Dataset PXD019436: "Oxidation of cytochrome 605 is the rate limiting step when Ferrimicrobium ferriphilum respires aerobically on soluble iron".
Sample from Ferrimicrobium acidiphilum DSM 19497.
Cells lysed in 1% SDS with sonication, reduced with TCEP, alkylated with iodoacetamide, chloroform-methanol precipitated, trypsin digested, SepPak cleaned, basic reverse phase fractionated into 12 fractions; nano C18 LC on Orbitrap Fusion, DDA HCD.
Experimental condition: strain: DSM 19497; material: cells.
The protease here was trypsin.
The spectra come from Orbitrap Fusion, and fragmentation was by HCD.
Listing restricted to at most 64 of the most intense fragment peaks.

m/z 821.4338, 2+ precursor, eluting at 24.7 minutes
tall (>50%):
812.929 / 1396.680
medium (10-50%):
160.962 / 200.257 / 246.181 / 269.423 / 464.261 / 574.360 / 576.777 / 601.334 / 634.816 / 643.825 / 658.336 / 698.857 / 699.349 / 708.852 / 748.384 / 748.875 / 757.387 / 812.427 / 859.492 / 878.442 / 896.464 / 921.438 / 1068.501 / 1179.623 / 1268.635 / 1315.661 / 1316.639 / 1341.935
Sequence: KPTHGFDIGDTVQVK
Confidence in the match: firm, 99%
Modifications: none | Formula: C73H116N20O23 | Share of listed intensity explained: 72% | Backbone bonds with an ion: 10 of 14 | Protein match: Transcription termination/antitermination protein NusG (nusG, A0A0D8FWQ0) | Residues: 199-213 | Taxon: Ferrimicrobium acidiphilum | Residues whose order the peaks leave open: G5-D7, G9-D10, T11-V12
What each peak is: 812.929 p-NH3++; 1396.680 b13; 812.427 p-H2O++; 634.816 b12++; 757.387 y14++; 1068.501 b10; 859.492 y8; 1268.635 b12; 1315.661 y12; 708.852 y13++; 698.857 b13++; 246.181 y2; 748.875 y14-NH3++; 878.442 b8-H2O; 748.384 b14++; 574.360 y5; 658.336 y12++; 464.261 b4; 576.777 b11-NH3++; 896.464 b8